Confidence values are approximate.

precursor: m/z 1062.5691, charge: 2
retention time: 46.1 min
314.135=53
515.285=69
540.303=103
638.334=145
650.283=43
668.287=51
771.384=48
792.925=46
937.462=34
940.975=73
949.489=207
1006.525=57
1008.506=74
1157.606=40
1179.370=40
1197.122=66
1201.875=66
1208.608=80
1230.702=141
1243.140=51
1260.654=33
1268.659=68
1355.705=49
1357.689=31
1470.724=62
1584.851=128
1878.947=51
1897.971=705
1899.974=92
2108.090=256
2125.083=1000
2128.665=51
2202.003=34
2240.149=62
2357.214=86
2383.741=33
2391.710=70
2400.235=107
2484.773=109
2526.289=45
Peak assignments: 314.135 int(PDT), 540.303 b5, 668.287 int(PDTPQE), 792.925 y13++, 940.975 y16-NH3++, 949.489 y16++, 1584.851 y13, 1897.971 y16
Putative peptide: ILPDTPQEPFALWEILNK
Match confidence: 0.60
Other contenders: none
Precursor neutral mass: 2123.124 Da

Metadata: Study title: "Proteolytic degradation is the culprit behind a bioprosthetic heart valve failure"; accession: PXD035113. The sample was obtained from Homo sapiens. Cleavage enzyme: trypsin. Run on maXis.